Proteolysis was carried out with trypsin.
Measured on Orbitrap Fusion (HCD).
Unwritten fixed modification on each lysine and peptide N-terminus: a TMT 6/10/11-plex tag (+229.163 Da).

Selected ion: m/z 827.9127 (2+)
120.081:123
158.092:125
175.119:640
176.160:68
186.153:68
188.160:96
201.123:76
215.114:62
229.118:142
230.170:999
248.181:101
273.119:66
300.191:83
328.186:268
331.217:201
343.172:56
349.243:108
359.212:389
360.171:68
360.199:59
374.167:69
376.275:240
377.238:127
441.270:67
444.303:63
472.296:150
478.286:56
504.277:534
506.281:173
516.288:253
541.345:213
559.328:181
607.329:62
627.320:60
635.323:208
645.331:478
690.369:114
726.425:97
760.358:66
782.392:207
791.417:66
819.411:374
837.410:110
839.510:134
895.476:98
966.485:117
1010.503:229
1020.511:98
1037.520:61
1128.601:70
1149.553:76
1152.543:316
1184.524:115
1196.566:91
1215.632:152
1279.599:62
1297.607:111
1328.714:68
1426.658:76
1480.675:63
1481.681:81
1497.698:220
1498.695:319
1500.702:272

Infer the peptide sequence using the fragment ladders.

Precursor at m/z 827.9127 and 2+, hence neutral mass 1653.811 Da.

We read the y series from the C-terminus, starting from water plus a proton (19.018):
y1 175.119: +156.101 = R
y? 360.199: +185.080 = a gap that may be A + N, or G + Q (this step gives no order)
y? 516.288: +156.089 = a gap that may be R, or G + V (this step gives no order)
y? 645.331: +129.043 = E
y? 760.358: +115.027 = D
y? 1020.511: +260.153 = a gap that may be F + L/I (this step gives no order)
y? 1149.553: +129.042 = E
The last y ion falls 505.27 short of MH+, which corresponds to a gap that may be E + F, after taking off the terminal +229.16 (this step gives no order)

b fragments, read from the N-terminus, starting with one proton (1.007):
b1 377.238: +376.231 = F with the terminal +229.16
b2 506.281: +129.043 = E
b3 635.323: +129.042 = E
b4 782.392: +147.069 = F
b5 895.476: +113.084 = L/I
b6 1010.503: +115.027 = D
b? 1196.566: +186.063 = a gap that may be W, or A + D, or E + G (this step gives no order)

b 1196.566 plus y 516.288 differs from the neutral mass plus two protons by 57.03 = G
b 1196.566 plus y 360.199 differs from the neutral mass plus two protons by 99.06 = V

Sequence with mass gaps: FEEFLDEGV{185.080}R. L stands for leucine or isoleucine, which have the same mass.

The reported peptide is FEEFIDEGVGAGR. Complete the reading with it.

185.080: GAG, 185.080 by calculation
The whole peptide comes to 1653.820 Da, against 1653.811 measured.

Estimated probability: 90%
Ions assigned:
175.119	y1
360.199	y4
516.288	y6
645.331	y7
760.358	y8
1020.511	y10
1149.553	y11
377.238	b1
506.281	b2
635.323	b3
782.392	b4
895.476	b5
1010.503	b6
1196.566	b8
158.092	y1-NH3
215.114	y2-NH3
343.172	y4-NH3
627.320	y7-H2O
349.243	a1
478.286	a2
607.329	a3
819.411	precursor-NH3^2
120.081	imm(F)
230.170	cleaved tag
Further peaks fit a co-eluting peptide: ELSMEFADITDR, 2+, precursor 828.41. Ions: b2 472.296, y4 504.277, b3 559.328, b4 690.369, y7 837.410, b6 966.485, b7 1037.520, b8 1152.543, y10 1184.524, y11 1297.607